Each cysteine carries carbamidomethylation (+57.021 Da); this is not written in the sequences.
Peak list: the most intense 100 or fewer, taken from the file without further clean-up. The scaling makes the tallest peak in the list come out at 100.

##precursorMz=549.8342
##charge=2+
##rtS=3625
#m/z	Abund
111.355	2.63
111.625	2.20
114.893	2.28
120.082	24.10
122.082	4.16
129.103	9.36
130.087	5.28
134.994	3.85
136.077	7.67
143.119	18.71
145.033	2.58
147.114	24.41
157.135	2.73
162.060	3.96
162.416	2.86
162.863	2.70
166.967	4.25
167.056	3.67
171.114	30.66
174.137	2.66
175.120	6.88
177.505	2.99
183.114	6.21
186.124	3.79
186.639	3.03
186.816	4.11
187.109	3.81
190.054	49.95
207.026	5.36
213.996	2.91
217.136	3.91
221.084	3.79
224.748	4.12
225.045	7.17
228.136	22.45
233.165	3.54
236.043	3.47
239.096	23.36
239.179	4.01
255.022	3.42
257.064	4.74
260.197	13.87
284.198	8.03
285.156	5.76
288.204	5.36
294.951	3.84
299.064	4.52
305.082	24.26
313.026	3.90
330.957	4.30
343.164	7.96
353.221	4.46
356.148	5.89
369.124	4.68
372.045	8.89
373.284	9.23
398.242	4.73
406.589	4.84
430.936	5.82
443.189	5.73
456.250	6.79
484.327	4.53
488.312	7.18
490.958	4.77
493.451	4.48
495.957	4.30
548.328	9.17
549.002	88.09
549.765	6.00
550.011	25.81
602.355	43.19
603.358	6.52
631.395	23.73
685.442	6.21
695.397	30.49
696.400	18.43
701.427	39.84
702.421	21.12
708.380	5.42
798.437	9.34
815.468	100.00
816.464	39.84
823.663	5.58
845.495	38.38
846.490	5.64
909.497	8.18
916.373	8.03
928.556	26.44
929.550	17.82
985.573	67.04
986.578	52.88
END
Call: LGLNVNDLLK
Confidence in the match: 0.99
PTMs: none
Molecular formula: C49H87N13O15
Monoisotopic mass: 1097.6445 Da
Error: +8.5 ppm
Share of listed intensity explained: 47%
Bonds covered: 9 of 9
Source protein: Protein Tob1 (TOB1, P50616)
Residues the ladder does not order: none
Assignments: [(147.114, "y1"), (260.197, "y2"), (373.284, "y3"), (488.312, "y4"), (602.355, "y5"), (701.427, "y6"), (815.468, "y7"), (928.556, "y8"), (985.573, "y9"), (171.114, "b2"), (284.198, "b3"), (398.242, "b4"), (129.103, "y1-H2O"), (130.087, "y1-NH3"), (798.437, "y7-NH3"), (143.119, "a2"), (228.136, "internal LN"), (285.156, "internal GLN"), (343.164, "internal NDL"), (443.189, "internal NVND"), (456.250, "internal NDLL"), (603.358, "y5 isotope"), (816.464, "y7 isotope"), (986.578, "y9 isotope")]

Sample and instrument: The sample under study is from Homo sapiens. The technique used to fragment the peptides was HCD.